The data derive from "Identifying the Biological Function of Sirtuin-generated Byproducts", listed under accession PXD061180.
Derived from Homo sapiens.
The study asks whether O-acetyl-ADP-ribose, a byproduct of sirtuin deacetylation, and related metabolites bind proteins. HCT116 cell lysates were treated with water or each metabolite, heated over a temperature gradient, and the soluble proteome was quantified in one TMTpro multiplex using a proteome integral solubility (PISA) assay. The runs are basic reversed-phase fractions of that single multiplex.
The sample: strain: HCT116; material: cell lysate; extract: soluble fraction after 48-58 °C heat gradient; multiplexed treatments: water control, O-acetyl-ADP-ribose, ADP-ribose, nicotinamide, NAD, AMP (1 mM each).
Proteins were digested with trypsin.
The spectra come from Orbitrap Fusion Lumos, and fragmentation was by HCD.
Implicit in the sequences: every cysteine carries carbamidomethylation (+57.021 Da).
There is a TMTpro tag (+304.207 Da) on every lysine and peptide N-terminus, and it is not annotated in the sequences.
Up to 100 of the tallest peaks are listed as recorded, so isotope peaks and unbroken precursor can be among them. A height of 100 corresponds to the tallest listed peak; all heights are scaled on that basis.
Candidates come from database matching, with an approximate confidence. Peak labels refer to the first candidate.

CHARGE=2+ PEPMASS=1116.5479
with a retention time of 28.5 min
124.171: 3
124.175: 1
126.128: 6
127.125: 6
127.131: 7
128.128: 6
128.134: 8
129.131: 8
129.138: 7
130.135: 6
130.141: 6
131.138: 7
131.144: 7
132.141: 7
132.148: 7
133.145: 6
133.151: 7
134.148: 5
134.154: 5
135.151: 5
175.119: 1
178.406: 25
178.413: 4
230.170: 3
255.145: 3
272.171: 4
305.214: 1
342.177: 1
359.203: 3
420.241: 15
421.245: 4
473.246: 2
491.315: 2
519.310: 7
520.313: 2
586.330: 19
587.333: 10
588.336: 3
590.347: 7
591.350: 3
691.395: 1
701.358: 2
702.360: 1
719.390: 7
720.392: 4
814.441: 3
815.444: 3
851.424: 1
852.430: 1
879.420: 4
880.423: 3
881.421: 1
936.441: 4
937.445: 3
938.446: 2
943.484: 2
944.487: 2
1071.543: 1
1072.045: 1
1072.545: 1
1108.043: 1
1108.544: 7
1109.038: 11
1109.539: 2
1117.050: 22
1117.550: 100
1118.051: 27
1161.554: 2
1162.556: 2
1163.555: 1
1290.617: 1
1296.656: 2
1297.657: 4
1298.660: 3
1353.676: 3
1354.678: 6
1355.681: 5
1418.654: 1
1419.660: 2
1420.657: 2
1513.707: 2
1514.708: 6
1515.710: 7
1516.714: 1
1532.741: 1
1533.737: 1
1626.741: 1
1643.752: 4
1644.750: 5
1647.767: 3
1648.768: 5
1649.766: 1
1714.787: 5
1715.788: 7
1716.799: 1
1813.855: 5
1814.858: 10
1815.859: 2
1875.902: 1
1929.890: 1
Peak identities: y_1 +R 175.12 | y_2 +P 272.17 | y_3 +S 359.20 | y_4 +N 473.25 | y_5 +L 586.33 | y_6 +D 701.36 | y_7 +L 814.44 | y_8 +E 943.48 | y_9 +Q 1071.54 | y_11 +PQ 1296.66 | y_12 +G 1353.68 | y_13 +C 1513.71 | b_1 +D 420.24 | b_2 +V 519.31 | b_3 +A 590.35 | b_4 +E 719.39 | b_5 +C 879.42 | b_6 +G 936.44 | b_8 +PQ 1161.55 | b_10 +QE 1418.65 | y_2-NH3 255.15 | y_3-NH3 342.18 | b_11-NH3 1514.71 | a_2 491.32 | a_4 691.40 | a_5 851.42 | p-NH3²⁺ 1108.04 | tag ion 305.21 | reporter 126.13 | reporter 127.13 | reporter 127.13 | reporter 128.13 | reporter 128.13 | reporter 129.13 | reporter 129.14 | reporter 130.14 | reporter 130.14 | reporter 131.14 | reporter 131.14 | reporter 132.14 | reporter 132.15 | reporter 133.15 | reporter 133.15 | reporter 134.15 | reporter 134.15 | reporter 135.15 | b_1+i 421.25 | b_2+i 520.31 | y_5+i 587.33 | y_5+2i 588.34 | b_3+i 591.35 | y_6+i 702.36 | b_4+i 720.39 | y_7+i 815.44 | a_5+i 852.43 | b_5+i 880.42 | b_5+2i 881.42 | b_6+i 937.45 | b_6+2i 938.45 | y_8+i 944.49 | y_9+i 1072.55 | b_8+i 1162.56 | b_8+2i 1163.56 | b_10+i 1419.66 | b_10+2i 1420.66 | b_11-NH3+i 1515.71 | b_11-NH3+2i 1516.71
Matches: {"DVAECGPQQELDLNSPR": "firm, 99%"}
Modified residues: only the fixed ones | Elemental formula: C86[13C]7H151N25[15N]2O34S | Calculated monoisotopic mass: 2231.0813 Da | Cleavages seen: 15 of 16 | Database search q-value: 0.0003 | Protein: Mini-chromosome maintenance complex-binding protein (MCMBP, Q9BTE3) | Residues: 104-120 | Taxon: Homo sapiens